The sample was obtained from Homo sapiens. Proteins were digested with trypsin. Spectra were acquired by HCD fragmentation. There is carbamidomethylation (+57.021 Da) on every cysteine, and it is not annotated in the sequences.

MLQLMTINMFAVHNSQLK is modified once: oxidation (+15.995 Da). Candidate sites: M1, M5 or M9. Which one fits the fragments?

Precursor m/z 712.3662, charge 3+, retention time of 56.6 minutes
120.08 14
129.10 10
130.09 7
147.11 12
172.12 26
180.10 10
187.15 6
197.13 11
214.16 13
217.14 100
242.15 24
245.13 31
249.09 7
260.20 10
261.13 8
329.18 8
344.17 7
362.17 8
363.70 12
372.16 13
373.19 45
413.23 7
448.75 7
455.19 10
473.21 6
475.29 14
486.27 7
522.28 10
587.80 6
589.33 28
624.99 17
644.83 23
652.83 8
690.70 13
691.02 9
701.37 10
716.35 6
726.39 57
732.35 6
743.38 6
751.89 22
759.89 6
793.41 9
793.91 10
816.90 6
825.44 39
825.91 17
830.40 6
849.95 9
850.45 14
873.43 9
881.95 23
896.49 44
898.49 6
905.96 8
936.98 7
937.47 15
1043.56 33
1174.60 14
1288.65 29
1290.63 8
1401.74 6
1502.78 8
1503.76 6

Checked against b2 at 245.13, b3 at 373.19 and y15²⁺ at 881.95: M5 fits, no fit for M1. On the basis of y11²⁺ at 644.83, y13²⁺ at 751.89 and y11 at 1288.65, the site that fits is M5, not M9. The site turns out to be M5: MLQLM[Oxidation]TINMFAVHNSQLK.

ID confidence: firm
Matched peaks: 147.11 -> y1 | 260.20 -> y2 | 475.29 -> y4 | 589.33 -> y5 | 726.39 -> y6 | 363.70 -> y6²⁺ | 413.23 -> y7²⁺ | 896.49 -> y8 | 448.75 -> y8²⁺ | 1043.56 -> y9 | 522.28 -> y9²⁺ | 1174.60 -> y10 | 587.80 -> y10²⁺ | 1288.65 -> y11 | 644.83 -> y11²⁺ | 1401.74 -> y12 | 701.37 -> y12²⁺ | 1502.78 -> y13 | 751.89 -> y13²⁺ | 881.95 -> y15²⁺ | 245.13 -> b2 | 373.19 -> b3 | 486.27 -> b4 | 129.10 -> y1-H2O | 130.09 -> y1-NH3 | 743.38 -> y13-NH3²⁺ | 816.90 -> y14-NH3²⁺ | 849.95 -> y15-CH4SO²⁺ | 873.43 -> y15-NH3²⁺ | 936.98 -> y16-H2O²⁺ | 937.47 -> y16-NH3²⁺ | 716.35 -> b6-H2O | 830.40 -> b7-NH3 | 217.14 -> a2 | 214.16 -> internal LQ-CO | 242.15 -> internal LQ | 249.09 -> internal M[Oxidation]T | 261.13 -> internal LM[Oxidation] | 329.18 -> internal TIN | 344.17 -> internal LM[Oxidation]T-H2O | 362.17 -> internal LM[Oxidation]T | 120.08 -> immonium F | 850.45 -> y15-CH4SO²⁺ iso1